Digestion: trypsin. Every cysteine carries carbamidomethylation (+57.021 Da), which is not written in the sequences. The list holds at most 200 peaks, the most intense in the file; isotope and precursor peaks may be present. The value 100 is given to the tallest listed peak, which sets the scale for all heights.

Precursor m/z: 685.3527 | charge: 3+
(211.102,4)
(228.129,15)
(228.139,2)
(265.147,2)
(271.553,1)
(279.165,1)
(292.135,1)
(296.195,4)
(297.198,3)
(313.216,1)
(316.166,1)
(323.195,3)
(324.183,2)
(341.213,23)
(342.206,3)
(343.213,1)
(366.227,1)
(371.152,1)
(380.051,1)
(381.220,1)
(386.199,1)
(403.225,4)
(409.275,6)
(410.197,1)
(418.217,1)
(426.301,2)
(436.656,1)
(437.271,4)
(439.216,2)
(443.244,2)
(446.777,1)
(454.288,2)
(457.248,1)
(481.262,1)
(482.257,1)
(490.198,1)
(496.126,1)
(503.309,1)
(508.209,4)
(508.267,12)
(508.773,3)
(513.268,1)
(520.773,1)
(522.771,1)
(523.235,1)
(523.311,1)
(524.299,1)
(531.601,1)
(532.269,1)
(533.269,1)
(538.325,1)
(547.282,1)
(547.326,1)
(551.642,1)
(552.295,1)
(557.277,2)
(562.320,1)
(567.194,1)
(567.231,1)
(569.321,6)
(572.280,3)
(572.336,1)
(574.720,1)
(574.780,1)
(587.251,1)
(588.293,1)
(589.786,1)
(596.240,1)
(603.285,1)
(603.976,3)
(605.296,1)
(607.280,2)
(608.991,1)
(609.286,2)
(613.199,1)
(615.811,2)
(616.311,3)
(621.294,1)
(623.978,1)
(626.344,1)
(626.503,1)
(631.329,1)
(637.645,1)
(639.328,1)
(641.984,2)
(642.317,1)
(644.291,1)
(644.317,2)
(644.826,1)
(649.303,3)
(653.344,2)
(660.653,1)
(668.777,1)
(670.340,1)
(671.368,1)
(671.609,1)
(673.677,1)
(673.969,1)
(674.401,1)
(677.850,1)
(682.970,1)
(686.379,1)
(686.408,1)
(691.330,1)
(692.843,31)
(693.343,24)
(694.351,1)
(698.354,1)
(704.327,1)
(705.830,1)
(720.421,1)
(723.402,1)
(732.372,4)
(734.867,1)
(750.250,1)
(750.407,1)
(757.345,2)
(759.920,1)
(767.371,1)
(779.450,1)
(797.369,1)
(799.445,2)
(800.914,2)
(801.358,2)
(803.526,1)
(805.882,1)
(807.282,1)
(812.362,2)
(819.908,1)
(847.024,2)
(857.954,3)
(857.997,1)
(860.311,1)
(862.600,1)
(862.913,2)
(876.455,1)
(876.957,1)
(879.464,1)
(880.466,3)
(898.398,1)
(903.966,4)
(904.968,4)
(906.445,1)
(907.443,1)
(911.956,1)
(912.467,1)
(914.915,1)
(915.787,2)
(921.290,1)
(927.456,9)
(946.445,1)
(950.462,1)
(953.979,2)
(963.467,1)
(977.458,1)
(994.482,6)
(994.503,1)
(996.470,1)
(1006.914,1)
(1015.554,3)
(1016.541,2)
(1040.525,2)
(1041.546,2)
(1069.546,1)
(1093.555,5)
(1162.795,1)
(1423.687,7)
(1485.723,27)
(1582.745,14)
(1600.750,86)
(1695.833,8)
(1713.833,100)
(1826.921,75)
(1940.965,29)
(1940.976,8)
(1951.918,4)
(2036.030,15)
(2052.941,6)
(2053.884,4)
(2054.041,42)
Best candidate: INLIDTPGHVDFTVEVER
Confidence: 50%
Alternative assignments: INIIDTPGHVDFTVEVER (confidence 50%)
Measured neutral mass: 2053.036 Da
Annotation (best match): 211.102 b2-NH3 | 228.129 b2 | 313.216 a3 | 316.166 y5²⁺ | 341.213 b3 | 371.152 internal DTPG | 386.199 y3-NH3 | 403.225 y3 | 437.271 b4-NH3 | 481.262 b9²⁺ | 532.269 y4 | 547.282 y9²⁺ | 552.295 b5-NH3 | 569.321 b5 | 588.293 b11²⁺ | 615.811 y10²⁺ | 616.311 y10²⁺ 13C | 631.329 y5 | 644.317 y11²⁺ | 653.344 b6-NH3 | 692.843 y12²⁺ | 693.343 y12²⁺ 13C | 732.372 y6 | 734.867 y13-NH3²⁺ | 750.407 b7-NH3 | 879.464 y7 | 977.458 y8-NH3 | 994.482 y8 | 1093.555 y9 | 1423.687 b13 | 1485.723 y13 | 1582.745 y14-H2O | 1600.750 y14 | 1695.833 y15-H2O | 1713.833 y15 | 1826.921 y16 | 1940.976 y17 | 2054.041 precursor